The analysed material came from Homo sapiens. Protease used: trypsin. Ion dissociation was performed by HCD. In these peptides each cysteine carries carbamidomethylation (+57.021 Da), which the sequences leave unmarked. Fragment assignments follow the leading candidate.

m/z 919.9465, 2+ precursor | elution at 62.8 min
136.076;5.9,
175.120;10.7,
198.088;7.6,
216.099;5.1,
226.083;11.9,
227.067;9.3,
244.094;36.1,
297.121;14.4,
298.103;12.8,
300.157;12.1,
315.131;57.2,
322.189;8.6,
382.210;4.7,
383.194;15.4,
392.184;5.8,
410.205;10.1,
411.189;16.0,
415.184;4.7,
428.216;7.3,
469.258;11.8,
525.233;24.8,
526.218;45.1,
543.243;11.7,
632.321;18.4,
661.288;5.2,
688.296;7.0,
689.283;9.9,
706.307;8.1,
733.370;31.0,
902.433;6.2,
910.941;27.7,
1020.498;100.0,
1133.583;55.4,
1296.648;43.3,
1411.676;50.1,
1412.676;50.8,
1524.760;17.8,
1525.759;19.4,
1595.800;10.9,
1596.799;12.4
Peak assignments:
- 175.120: y_1 +R
- 322.189: y_2 +F
- 469.258: y_3 +F
- 632.321: y_4 +Y
- 733.370: y_5 +T
- 1020.498: y_7 +TW
- 1133.583: y_8 +I
- 1296.648: y_9 +Y
- 1411.676: y_10 +D
- 1524.760: y_11 +L
- 1595.800: y_12 +A
- 244.094: b_2 +QD
- 315.131: b_3 +A
- 428.216: b_4 +L
- 543.243: b_5 +D
- 706.307: b_6 +Y
- 226.083: b_2-H2O
- 227.067: b_2-NH3
- 297.121: b_3-H2O
- 298.103: b_3-NH3
- 410.205: b_4-H2O
- 411.189: b_4-NH3
- 525.233: b_5-H2O
- 526.218: b_5-NH3
- 688.296: b_6-H2O
- 689.283: b_6-NH3
- 902.433: b_8-H2O
- 216.099: a_2
- 910.941: parent-H2O(2+)
- 300.157: int(DAL)
- 392.184: int(LDY)
- 415.184: int(DALD)
- 136.076: Imm-Y
- 1412.676: y_10 iso1
- 1525.759: y_11 iso1
- 1596.799: y_12 iso1
Candidates:
- QDALDYITWTYFFR (confident)
Molecular formula: C89H119N19O24
Matched intensity: 96%
Bond coverage: 11 of 13
Organism: Homo sapiens
Order not fixed by the main ion series: Q1-D2, T8-W9